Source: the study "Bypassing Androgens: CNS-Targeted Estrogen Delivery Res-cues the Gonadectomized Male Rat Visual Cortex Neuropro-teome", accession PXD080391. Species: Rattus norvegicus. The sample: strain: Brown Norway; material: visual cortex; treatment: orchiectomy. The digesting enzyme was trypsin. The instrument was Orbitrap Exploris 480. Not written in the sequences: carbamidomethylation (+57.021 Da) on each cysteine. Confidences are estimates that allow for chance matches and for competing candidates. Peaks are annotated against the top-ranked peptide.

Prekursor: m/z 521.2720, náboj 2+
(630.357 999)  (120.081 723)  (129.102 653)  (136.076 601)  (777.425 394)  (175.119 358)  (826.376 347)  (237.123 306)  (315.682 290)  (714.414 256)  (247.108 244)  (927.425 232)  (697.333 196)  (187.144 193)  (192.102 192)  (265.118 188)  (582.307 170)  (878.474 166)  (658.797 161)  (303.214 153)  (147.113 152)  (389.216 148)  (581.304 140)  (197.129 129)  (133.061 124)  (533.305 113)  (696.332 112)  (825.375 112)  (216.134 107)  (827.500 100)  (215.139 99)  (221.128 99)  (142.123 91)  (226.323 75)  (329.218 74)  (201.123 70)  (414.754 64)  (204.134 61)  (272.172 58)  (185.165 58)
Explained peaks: 175.119 (y(1)), 303.214 (y(2)), 533.305 (y(4)), 630.357 (y(5)), 315.682 (y(5)²⁺), 777.425 (y(6)), 389.216 (y(6)²⁺), 878.474 (y(7)), 265.118 (b(2)), 247.108 (b(2)-H2O), 237.123 (a(2)), 120.081 (immonium F), 136.076 (immonium Y)
Candidate: YTFPTEKR
Match confidence: 99%
Mods: none; Chemical formula: C48H72N12O14; Theoretical neutral mass: 1040.5291 Da; Mass error: +0.3 ppm; Share of listed intensity explained: 53%; Cleavages seen: 6 of 7; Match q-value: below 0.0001; Protein match: Guanine deaminase (Gda, Q9WTT6); Position in protein: 106-113; Species: Rattus norvegicus; Order not shown by the fragments: T5-E6